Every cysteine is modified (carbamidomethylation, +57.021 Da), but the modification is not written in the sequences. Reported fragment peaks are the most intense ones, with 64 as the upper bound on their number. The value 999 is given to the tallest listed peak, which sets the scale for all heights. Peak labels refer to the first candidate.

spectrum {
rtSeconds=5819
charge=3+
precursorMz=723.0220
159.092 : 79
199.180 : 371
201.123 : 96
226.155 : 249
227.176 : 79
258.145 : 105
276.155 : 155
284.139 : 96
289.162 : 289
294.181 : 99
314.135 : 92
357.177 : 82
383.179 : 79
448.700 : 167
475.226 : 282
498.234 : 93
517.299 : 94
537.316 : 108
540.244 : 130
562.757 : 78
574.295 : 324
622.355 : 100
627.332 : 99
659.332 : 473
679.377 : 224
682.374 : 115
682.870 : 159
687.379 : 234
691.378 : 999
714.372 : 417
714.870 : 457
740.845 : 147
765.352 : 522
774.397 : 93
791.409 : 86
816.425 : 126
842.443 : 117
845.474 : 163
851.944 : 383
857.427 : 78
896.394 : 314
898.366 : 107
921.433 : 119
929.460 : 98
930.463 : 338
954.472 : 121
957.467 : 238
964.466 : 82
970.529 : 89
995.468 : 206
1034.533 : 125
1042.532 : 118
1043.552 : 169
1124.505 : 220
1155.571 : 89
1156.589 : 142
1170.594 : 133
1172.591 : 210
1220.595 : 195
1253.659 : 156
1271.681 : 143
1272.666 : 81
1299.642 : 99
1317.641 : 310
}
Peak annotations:
- y2, 289.162
- y4, 475.226
- y5, 574.295
- y6, 687.379
- y7, 816.425
- y8, 930.463
- y9, 1043.552
- y10, 1172.591
- b5, 540.244
- b7, 765.352
- b7++, 383.179
- b8, 896.394
- b8++, 448.700
- b9, 995.468
- b9++, 498.234
- b10, 1124.505
- b10++, 562.757
- b13++, 740.845
- y10-NH3, 1155.571
- y11-H2O, 1253.659
- y11-H2O++, 627.332
- internal-ELN, 357.177
Possible sequences:
* HSLDSPQMVELNELVADNR - 0.99
Calculated monoisotopic mass: 2166.0375 Da
Matched intensity: 36%
Organism: Saccharomyces cerevisiae
Stretches of unproven order: H1-S5, P6-Q7, A16-D17, N18-R19

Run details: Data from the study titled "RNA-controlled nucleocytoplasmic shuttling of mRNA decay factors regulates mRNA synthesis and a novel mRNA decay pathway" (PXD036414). The sample under study is from Saccharomyces cerevisiae. The study asks how nucleocytoplasmic shuttling of the yeast mRNA decay factor Xrn1, imported by the karyopherin Kap120 through two nuclear localization sequences, controls mRNA synthesis and decay. Proteomics runs profile the interactome of FLAG-tagged Xrn1 purified from yeast. Conditions of this sample: treatment: anti-FLAG pull-down (bait Xrn1-FLAG); extract: SDS-PAGE in-gel tryptic digest. Peptides were produced with trypsin as the protease. Which instrument and fragmentation? Q Exactive and HCD.